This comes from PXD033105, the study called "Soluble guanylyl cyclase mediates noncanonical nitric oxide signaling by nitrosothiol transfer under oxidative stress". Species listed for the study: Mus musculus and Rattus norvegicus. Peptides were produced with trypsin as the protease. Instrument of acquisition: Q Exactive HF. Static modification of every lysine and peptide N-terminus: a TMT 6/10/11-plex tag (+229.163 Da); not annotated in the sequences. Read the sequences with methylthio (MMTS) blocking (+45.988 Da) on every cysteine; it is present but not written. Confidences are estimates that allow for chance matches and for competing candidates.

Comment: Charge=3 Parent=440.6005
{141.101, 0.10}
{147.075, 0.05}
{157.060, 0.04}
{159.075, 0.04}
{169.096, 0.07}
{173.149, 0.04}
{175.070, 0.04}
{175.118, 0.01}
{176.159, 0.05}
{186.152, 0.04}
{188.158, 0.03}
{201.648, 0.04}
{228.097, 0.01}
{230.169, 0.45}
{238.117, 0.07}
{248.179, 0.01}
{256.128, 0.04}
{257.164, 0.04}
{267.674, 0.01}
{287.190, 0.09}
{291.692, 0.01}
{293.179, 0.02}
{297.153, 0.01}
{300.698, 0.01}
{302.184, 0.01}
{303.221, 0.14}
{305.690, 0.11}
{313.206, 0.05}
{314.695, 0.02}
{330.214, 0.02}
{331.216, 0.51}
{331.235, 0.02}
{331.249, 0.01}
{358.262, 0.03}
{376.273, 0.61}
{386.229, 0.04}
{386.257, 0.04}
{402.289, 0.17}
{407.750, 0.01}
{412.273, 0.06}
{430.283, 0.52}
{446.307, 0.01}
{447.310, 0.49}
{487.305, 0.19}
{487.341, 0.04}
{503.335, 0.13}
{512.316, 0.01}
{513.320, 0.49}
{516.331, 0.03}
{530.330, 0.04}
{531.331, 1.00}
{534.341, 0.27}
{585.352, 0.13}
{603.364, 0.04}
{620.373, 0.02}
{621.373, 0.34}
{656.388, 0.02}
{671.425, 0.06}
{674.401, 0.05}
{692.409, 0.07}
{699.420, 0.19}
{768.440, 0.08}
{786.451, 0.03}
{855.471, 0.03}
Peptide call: TVTPASSAK
Chance of being right: 99%
Modifications: only the fixed ones
Calculated monoisotopic mass: 1318.7862 Da
Precursor error: -4.9 ppm
Bonds covered: 8 of 8
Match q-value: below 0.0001
Neutral mass: 1318.780 Da
Fragment ions:
141.101	int. PA-CO
147.075	int. SS-CO
157.060	int. SS-H2O
159.075	int. AS
169.096	int. PA
175.070	int. SS
230.169	cleaved tag
238.117	int. PAS-H2O
256.128	int. PAS
267.674	y3++
302.184	y4-H2O++
303.221	a1
331.216	b1
358.262	y1-H2O
376.273	y1
386.229	y6-H2O++
402.289	a2
412.273	b2-H2O
430.283	b2
447.310	y2
503.335	a3
513.320	b3-H2O
516.331	y3-H2O
531.331	b3
534.341	y3
603.364	y4-H2O
621.373	y4
671.425	a5
674.401	y5-H2O
692.409	y5
699.420	b5
768.440	b6-H2O
786.451	b6
855.471	b7-H2O